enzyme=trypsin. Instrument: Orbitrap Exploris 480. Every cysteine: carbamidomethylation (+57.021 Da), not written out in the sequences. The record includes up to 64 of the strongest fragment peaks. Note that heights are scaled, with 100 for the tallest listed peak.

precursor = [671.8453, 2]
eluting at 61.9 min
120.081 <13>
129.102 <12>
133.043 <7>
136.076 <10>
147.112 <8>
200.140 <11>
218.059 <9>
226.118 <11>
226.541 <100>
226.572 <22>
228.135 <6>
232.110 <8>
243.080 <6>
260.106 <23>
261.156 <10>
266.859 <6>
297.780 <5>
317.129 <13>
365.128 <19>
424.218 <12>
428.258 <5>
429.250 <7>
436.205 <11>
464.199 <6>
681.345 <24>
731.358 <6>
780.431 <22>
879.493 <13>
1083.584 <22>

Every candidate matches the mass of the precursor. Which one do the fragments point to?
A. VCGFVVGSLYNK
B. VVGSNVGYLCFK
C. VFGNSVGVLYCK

A: VCGFVVGSLYNK.

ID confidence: 99%
Fragment ions:
147.112	y(1)
261.156	y(2)
424.218	y(3)
681.345	y(6)
780.431	y(7)
879.493	y(8)
1083.584	y(10)
260.106	b(2)
317.129	b(3)
464.199	b(4)
129.102	y(1)-H2O
232.110	a(2)
436.205	a(4)
218.059	int. CG
365.128	int. CGF
120.081	imm F
133.043	imm C(cam)
136.076	imm Y